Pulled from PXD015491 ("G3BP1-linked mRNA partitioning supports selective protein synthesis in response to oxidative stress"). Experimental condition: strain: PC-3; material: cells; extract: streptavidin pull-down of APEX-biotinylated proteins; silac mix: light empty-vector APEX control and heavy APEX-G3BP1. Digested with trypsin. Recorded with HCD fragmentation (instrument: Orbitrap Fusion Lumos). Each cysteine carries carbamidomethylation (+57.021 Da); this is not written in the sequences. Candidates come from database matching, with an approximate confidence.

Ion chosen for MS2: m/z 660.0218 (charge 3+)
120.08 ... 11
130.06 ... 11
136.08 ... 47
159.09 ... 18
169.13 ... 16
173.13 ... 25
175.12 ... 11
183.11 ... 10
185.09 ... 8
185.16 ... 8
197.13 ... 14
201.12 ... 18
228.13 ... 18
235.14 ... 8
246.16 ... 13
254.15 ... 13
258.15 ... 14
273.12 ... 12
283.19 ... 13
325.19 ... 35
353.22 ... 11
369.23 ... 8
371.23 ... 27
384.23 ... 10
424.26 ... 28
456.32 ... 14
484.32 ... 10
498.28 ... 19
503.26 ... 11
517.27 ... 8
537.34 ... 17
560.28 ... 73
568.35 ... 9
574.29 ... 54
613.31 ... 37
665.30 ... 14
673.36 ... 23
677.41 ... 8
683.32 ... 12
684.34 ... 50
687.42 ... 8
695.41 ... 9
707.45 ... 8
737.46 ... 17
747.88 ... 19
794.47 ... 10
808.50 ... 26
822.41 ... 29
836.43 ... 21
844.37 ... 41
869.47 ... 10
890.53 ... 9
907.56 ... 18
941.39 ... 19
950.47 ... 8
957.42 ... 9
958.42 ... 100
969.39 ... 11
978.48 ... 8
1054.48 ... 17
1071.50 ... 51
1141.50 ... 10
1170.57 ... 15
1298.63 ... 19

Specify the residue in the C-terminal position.
Lysine, written K.

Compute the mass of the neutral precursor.
1977.044 Da, obtained as 3 × (m/z − 1.00728).

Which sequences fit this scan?
ISLGLPVGAVINCADNTGAK[Label:13C(6)15N(2)]
Match probability: 99%
Not ruled out: none found

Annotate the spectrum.
958.42 = y9, 1071.50 = y10, 684.34 = y7, 844.37 = y8, 613.31 = y6, 325.19 = int(PVGA), 424.26 = int(PVGAV), 371.23 = b4, 808.50 = b9, 173.13 = a2, 498.28 = y5, 941.39 = y9-NH3, 747.88 = y15++, 1298.63 = y13, 201.12 = b2, 228.13 = int(IN), 907.56 = b10, 537.34 = int(PVGAVI), 1054.48 = y10-NH3, 737.46 = b8, 169.13 = int(PV-CO), 1170.57 = y11, 456.32 = a5, 197.13 = int(PV), 258.15 = int(SLG), 254.15 = int(PVG), 283.19 = y3, 273.12 = int(NTG), 353.22 = b4-H2O, 384.23 = y4, 484.32 = b5, 183.11 = b2-H2O

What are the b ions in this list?
b2, b4, b5, b8, b9 and b10.

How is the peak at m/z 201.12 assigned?
m/z 201.12 is labelled b2, which refers to the first 2 residues (IS), charge 1+.